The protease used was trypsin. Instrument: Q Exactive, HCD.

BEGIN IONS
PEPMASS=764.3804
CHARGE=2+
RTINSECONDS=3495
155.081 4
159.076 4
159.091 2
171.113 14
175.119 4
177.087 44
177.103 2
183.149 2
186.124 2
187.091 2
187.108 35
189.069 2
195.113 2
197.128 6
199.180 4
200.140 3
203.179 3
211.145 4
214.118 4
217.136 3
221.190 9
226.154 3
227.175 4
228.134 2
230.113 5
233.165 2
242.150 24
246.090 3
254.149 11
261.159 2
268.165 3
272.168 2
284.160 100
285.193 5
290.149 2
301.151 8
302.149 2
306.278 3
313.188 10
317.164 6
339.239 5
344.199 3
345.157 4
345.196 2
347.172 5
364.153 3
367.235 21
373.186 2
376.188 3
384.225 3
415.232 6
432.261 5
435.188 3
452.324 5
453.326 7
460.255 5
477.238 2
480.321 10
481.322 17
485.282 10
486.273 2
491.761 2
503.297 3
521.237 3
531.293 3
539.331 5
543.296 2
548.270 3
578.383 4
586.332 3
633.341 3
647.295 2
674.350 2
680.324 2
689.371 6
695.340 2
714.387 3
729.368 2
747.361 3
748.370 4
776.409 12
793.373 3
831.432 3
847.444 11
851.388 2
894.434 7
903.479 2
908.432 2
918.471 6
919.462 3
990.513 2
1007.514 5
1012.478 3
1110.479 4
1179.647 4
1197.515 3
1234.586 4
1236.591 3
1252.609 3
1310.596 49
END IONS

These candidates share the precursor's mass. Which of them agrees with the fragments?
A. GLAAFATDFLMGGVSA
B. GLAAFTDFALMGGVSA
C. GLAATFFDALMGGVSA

Chosen: A (GLAAFATDFLMGGVSA). The matched b and y ions number 11 for A, 9 for B and 8 for C.

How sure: very high, 99%
Fragment matches:
159.08 y2-H2O
171.11 b2
177.09 y2
242.15 b3
285.19 a4
313.19 b4
432.26 a5
460.26 b5
503.30 a6
521.24 y6
531.29 b6
729.37 b8-H2O
747.36 b8
894.43 b9
1007.51 b10
1234.59 b13-H2O
1252.61 b13